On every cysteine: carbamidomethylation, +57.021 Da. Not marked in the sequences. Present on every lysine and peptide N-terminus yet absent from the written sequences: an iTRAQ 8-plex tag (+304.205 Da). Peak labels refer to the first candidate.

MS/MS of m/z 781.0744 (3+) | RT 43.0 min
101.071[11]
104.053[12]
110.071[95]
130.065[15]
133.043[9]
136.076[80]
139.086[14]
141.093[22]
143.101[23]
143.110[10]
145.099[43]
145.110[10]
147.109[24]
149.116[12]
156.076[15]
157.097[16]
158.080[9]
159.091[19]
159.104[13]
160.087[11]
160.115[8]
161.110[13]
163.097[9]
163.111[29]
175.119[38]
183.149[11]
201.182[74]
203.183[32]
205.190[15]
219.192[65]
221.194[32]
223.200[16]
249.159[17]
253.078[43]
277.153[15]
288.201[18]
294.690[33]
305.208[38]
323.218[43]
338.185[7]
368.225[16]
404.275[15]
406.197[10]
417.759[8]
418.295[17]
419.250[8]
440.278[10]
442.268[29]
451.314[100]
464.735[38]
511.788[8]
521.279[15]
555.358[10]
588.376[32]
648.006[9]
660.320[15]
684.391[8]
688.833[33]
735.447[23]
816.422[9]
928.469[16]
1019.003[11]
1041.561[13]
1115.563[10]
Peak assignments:
451.314 → y1 +K
588.376 → y2 +H
294.690 → y2++
735.447 → y3 +F
368.225 → y3++
417.759 → y4++ +V
511.788 → y6++ +GM
442.268 → b1 +H
555.358 → b2 +I
684.391 → b3 +E
928.469 → b5 +ED
464.735 → b5++
1041.561 → b6 +L
521.279 → b6++
660.320 → b8++ +YD
688.833 → b9++ +G
104.053 → immonium M
110.071 → immonium H
136.076 → immonium Y
Putative peptide: HIEEDLYDGMVFHK, confident, 99%
Modifications: only the fixed ones; Theoretical neutral mass: 2340.2034 Da; Precursor mass error: -0.9 ppm; Share of listed intensity explained: 39%; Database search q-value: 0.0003; Order taken from the database: E4-D5, Y7-D8

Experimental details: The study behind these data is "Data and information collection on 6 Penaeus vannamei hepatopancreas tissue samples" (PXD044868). Organism: Penaeus vannamei. Recorded for this sample: material: hepatopancreas; treatment: white spot syndrome virus infection; time: 12 h post infection. The protease used was trypsin. Instrument for these spectra: Q Exactive HF.